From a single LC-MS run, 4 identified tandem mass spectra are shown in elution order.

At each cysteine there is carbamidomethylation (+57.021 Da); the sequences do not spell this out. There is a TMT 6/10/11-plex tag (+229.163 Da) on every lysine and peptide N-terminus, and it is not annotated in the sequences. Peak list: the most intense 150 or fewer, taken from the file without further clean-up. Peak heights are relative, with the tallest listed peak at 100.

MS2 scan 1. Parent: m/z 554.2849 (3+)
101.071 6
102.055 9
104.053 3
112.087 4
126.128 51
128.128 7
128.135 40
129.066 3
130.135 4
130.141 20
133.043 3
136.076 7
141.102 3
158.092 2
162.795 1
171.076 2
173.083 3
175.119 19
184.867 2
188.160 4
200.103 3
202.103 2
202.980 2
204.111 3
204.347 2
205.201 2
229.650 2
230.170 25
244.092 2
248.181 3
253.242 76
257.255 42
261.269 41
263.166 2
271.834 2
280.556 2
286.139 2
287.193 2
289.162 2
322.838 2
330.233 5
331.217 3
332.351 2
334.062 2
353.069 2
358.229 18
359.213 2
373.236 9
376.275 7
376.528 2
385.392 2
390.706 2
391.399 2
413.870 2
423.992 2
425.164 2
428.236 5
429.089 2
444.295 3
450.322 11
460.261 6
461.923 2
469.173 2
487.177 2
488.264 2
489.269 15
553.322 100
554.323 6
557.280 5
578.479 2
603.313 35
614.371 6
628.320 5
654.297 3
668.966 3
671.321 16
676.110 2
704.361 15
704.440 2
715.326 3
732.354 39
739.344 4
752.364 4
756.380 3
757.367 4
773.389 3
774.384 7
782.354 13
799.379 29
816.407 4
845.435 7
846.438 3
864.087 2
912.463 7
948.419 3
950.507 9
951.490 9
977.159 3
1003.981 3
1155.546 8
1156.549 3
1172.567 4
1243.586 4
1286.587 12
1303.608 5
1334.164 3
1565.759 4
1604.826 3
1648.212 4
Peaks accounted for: y1 = 175.119, y2 = 331.217, y6 = 816.407, y9 = 1172.567, y10 = 1303.608, b1 = 358.229, b2 = 489.269, b3 = 603.313, b4 = 732.354, b5 = 845.435, y1-NH3 = 158.092, y3-NH3 = 428.236, y4-NH3 = 557.280, y5-NH3 = 671.321, y6-NH3 = 799.379, y7-NH3 = 912.463, y9-NH3 = 1155.546, y10-NH3 = 1286.587, b4-NH3 = 715.326, a1 = 330.233, a4 = 704.361, imm(Q) = 101.071, imm(E) = 102.055, imm(M) = 104.053, imm(R-NH3) = 112.087, cleaved tag = 230.170, reporter ion = 126.128, reporter ion = 128.128, reporter ion = 128.135, reporter ion = 130.135, reporter ion = 130.141, b5 M+1 = 846.438, y9-NH3 M+1 = 1156.549
Proposed sequence: QMNEIQNENRR (confident, 98%)
Intensity explained: 46%
Backbone bonds with an ion: 7 of 10
Measured neutral mass: 1659.833 Da

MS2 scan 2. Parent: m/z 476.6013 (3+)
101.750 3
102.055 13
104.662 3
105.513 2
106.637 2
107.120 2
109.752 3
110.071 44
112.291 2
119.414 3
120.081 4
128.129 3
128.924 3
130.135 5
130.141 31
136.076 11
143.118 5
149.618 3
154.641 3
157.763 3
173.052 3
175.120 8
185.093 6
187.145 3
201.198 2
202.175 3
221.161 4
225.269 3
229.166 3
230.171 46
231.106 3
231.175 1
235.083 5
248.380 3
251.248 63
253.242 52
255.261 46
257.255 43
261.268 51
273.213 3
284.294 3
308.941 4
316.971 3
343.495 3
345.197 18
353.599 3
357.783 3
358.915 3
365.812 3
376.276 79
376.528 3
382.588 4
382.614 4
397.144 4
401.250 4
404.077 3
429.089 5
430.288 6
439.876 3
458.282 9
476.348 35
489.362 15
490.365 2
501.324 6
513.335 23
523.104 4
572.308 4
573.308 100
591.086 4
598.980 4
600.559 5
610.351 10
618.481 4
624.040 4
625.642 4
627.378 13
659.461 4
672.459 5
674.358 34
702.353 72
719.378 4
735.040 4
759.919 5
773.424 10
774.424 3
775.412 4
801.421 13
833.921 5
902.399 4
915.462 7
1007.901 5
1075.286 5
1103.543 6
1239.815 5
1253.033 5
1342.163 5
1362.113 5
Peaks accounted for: y1 = 376.276, y2 = 513.335, y3 = 627.378, b1 = 345.197, b2 = 458.282, b3 = 573.308, b4 = 702.353, b5 = 801.421, b6 = 915.462, y3-NH3 = 610.351, a2 = 430.288, a4 = 674.358, a5 = 773.424, imm(E) = 102.055, imm(H) = 110.071, cleaved tag = 230.171, reporter ion = 128.129, reporter ion = 130.135, reporter ion = 130.141, cleaved tag M+1 = 231.175, a5 M+1 = 774.424
Proposed sequence: DLDEVNHK (confident, 98%)
Intensity explained: 49%
Backbone bonds with an ion: 7 of 7
From protein: Nesprin-1 (MGAL_10B092269, A0A8B6GHV0)
Protein's organism: Mytilus galloprovincialis
Measured neutral mass: 1426.782 Da

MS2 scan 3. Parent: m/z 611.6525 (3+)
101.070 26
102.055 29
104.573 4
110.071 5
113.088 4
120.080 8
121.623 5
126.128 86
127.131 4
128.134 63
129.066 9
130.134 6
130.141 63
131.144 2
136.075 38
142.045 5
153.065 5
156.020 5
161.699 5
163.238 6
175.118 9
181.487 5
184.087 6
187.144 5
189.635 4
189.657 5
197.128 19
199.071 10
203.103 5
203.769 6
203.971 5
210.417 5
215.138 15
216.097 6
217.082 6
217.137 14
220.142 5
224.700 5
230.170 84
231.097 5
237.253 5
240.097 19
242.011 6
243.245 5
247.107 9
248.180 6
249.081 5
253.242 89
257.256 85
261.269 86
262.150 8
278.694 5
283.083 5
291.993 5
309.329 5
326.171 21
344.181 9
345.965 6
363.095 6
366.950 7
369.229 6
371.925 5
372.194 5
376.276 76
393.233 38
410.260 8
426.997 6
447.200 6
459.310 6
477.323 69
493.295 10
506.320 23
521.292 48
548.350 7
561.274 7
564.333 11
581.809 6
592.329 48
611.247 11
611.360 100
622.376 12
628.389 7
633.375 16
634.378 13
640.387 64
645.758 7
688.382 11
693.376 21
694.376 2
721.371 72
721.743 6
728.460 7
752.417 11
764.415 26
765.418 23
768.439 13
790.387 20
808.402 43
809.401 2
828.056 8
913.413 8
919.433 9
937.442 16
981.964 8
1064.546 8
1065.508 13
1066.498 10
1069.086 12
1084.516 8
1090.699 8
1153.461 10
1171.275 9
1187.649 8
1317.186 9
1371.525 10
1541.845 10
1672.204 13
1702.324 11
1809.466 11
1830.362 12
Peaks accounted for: y1 = 376.276, y2 = 477.323, y3 = 640.387, y4 = 768.439, b1 = 393.233, b2 = 521.292, b3 = 592.329, b4 = 721.371, b5 = 808.402, b6 = 937.442, b7 = 1065.508, y2-H2O = 459.310, y3-H2O = 622.376, b5-H2O = 790.387, b6-H2O = 919.433, a2 = 493.295, a3 = 564.333, a4 = 693.376, imm(Q) = 101.070, imm(E) = 102.055, imm(Y) = 136.075, cleaved tag = 230.170, reporter ion = 126.128, reporter ion = 127.131, reporter ion = 128.134, reporter ion = 130.134, reporter ion = 130.141, reporter ion = 131.144, a4 M+1 = 694.376, b5 M+1 = 809.401
Proposed sequence: YQAESEQQYTK (confident, 99%)
Intensity explained: 48%
Backbone bonds with an ion: 10 of 10
From protein: LTD domain-containing protein (MGAL_10B025541, A0A8B6BUK4)
Protein's organism: Mytilus galloprovincialis
Measured neutral mass: 1831.936 Da

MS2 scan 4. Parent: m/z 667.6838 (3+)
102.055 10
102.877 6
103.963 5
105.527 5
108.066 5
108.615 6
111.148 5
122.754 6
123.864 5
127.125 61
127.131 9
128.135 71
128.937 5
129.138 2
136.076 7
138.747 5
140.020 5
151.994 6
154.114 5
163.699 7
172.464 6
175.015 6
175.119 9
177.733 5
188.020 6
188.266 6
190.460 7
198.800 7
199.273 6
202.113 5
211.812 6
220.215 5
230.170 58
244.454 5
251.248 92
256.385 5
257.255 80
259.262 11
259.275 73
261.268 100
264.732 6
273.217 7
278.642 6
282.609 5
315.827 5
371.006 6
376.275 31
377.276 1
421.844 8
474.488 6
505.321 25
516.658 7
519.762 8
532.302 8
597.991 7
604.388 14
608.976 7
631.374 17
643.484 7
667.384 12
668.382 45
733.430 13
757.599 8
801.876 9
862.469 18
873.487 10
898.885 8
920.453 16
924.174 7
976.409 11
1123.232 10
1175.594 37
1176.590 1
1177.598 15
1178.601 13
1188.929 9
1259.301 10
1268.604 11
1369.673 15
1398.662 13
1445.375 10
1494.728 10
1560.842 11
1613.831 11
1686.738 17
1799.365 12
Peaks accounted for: y1 = 376.275, y2 = 505.321, y3 = 604.388, y4 = 733.430, y5 = 862.469, b6++ = 519.762, b8 = 1268.604, y8-H2O = 1175.594, b2-NH3 = 532.302, b3-NH3 = 631.374, b5-NH3 = 920.453, imm(E) = 102.055, imm(Y) = 136.076, cleaved tag = 230.170, reporter ion = 127.125, reporter ion = 127.131, reporter ion = 128.135, reporter ion = 129.138, y1 M+1 = 377.276, y8-H2O M+1 = 1176.590
Proposed sequence: YRVCETTEEVEK (fairly confident, 95%)
Intensity explained: 33%
Backbone bonds with an ion: 6 of 11
From protein: Succinate--CoA ligase [ADP-forming] subunit beta, mitochondrial (MGAL_10B061959, A0A8B6DSZ3)
Protein's organism: Mytilus galloprovincialis
Measured neutral mass: 2000.030 Da

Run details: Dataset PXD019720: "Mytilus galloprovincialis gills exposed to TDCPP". The sample is from Mytilus galloprovincialis. Experimental condition: run type: fraction series; material: gills; mixed conditions: control, solvent control (acetone) and TDCPP 10 µg/L at 7 and 28 days; extract: high pH reversed-phase peptide fraction; fraction: fraction 2. Protein cleavage by trypsin. Acquisition instrument: LTQ Orbitrap Elite.